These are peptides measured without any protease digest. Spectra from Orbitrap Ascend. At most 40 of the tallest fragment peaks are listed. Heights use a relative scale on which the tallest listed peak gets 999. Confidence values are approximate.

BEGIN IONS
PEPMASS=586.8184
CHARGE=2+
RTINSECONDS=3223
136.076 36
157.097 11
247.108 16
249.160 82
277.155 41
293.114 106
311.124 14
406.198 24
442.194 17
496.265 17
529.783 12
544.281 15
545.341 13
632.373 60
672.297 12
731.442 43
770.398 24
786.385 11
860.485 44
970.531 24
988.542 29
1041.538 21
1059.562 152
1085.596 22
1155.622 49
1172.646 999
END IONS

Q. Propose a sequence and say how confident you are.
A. {"SPQEVSSGRLL": "99%"}

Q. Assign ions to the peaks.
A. y5 = 545.341, y6 = 632.373, y7 = 731.442, y8 = 860.485, y9 = 988.542, y10 = 1085.596, b4 = 442.194, b10 = 1041.538, y9-H2O = 970.531, a2 = 157.097

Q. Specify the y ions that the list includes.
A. y5, y6, y7, y8, y9 and y10.

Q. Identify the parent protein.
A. High affinity immunoglobulin epsilon receptor subunit beta (MS4A2, Q01362), residues 29 to 39.

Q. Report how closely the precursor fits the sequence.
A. Since the calculated m/z is 586.8171, the error works out to +2.2 ppm.

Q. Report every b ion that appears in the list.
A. b4 and b10.